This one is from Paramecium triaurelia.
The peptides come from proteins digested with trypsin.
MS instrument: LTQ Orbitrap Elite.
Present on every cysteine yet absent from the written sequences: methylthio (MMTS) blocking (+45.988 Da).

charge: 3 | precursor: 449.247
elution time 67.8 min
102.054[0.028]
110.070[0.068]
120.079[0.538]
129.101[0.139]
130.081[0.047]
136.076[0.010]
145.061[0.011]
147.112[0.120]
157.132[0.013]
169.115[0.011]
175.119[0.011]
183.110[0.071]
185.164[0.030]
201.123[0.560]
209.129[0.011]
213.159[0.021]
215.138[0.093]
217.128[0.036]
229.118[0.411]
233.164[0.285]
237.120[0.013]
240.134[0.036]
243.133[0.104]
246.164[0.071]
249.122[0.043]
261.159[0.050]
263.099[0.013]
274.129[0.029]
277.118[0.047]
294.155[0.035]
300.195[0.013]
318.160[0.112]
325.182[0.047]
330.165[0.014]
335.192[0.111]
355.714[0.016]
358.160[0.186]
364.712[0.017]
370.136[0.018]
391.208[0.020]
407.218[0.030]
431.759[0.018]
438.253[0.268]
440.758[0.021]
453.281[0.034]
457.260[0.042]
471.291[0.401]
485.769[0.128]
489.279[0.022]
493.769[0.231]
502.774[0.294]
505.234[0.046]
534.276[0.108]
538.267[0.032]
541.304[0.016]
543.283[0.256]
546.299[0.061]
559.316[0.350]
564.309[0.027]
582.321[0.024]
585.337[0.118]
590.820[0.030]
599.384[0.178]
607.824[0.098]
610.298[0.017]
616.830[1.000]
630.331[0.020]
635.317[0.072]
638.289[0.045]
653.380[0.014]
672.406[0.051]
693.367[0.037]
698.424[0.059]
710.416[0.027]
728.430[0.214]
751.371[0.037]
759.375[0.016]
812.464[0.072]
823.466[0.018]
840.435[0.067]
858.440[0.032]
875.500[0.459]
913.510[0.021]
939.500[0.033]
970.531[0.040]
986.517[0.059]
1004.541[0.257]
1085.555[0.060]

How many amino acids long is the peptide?
Peptide length = 11 residues.

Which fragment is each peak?
mz,ion
147.112,y1 +K
471.291,y4 +PQV
599.384,y5 +K
300.195,y5++
728.430,y6 +E
875.500,y7 +F
438.253,y7++
1004.541,y8 +E
502.774,y8++
559.316,y9++ +L
616.830,y10++ +D
229.118,b2 +ID
129.101,y1-H2O
453.281,y4-H2O
710.416,y6-H2O
355.714,y6-H2O++
986.517,y8-H2O
493.769,y8-H2O++
607.824,y10-H2O++
201.123,a2
215.138,internal LE-CO
243.133,internal LE
249.122,internal EF-CO
277.118,internal EF
358.160,internal DLE
102.054,E immonium
120.079,F immonium

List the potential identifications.
IDLEFEKPQVK, 0.90

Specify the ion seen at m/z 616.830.
Ion y10++ is the peak at m/z 616.830: the last 10 residues (DLEFEKPQVK), charge 2+.